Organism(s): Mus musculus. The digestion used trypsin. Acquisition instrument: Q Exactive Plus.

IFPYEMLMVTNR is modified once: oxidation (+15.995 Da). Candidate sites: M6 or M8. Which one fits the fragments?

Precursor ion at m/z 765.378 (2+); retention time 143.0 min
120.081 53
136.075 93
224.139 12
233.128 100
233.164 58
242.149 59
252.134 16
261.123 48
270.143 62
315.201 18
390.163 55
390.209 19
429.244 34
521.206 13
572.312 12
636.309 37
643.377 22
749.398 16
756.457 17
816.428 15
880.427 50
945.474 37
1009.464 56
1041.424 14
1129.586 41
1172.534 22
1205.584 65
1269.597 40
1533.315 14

The modification resides on M8; written in full, IFPYEMLM[Oxidation]VTNR. With the modification on M8 there is a fit to y5 at 636.309 and y6 at 749.398; with it on M6 there is not.

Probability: 0.99
Assigned peaks: 120.081 -> imm(F), 136.075 -> imm(Y), 233.128 -> internal-PY-CO, 233.164 -> a2, 261.123 -> internal-PY, 390.163 -> internal-PYE, 390.209 -> y3, 521.206 -> internal-PYEM, 572.312 -> y5-CH4SO, 636.309 -> y5, 749.398 -> y6, 816.428 -> y7-CH4SO, 880.427 -> y7, 945.474 -> y8-CH4SO, 1009.464 -> y8, 1172.534 -> y9, 1205.584 -> y10-CH4SO, 1269.597 -> y10